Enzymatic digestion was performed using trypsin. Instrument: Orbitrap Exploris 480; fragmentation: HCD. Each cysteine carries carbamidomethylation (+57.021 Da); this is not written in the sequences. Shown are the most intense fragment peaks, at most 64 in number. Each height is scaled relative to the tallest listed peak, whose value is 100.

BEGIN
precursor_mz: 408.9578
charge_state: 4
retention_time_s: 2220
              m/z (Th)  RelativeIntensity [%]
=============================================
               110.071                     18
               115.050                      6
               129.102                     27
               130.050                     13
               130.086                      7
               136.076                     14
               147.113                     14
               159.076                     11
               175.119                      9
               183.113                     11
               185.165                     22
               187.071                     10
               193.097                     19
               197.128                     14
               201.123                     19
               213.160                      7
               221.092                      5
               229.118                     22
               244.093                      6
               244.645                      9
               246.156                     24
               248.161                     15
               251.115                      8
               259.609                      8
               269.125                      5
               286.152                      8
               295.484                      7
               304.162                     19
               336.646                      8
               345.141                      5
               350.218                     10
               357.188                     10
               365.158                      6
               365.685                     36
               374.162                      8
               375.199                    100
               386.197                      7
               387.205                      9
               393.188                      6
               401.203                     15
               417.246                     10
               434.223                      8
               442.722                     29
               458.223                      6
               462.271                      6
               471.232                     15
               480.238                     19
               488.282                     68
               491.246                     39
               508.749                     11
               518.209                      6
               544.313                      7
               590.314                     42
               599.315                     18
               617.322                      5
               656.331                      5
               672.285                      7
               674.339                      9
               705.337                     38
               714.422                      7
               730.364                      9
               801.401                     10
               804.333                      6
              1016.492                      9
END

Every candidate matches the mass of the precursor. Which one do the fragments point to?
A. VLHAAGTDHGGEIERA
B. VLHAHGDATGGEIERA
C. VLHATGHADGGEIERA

The answer is B. The number of matched b and y ions is 11 for A, 14 for B and 11 for C.

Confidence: 99%
Assignments:
246.16	y2
375.20	y3
488.28	y4
244.65	y4++
617.32	y5
213.16	b2
350.22	b3
730.36	b7
365.69	b7++
801.40	b8
401.20	b8++
480.24	b10++
1016.49	b11
508.75	b11++
357.19	y3-H2O
599.32	y5-H2O
656.33	y6-H2O
442.72	b9-H2O++
471.23	b10-H2O++
185.17	a2
115.05	internal-GG
159.08	internal-TG
187.07	internal-DA
244.09	internal-GDA
286.15	internal-ER
345.14	internal-GDAT
110.07	imm(H)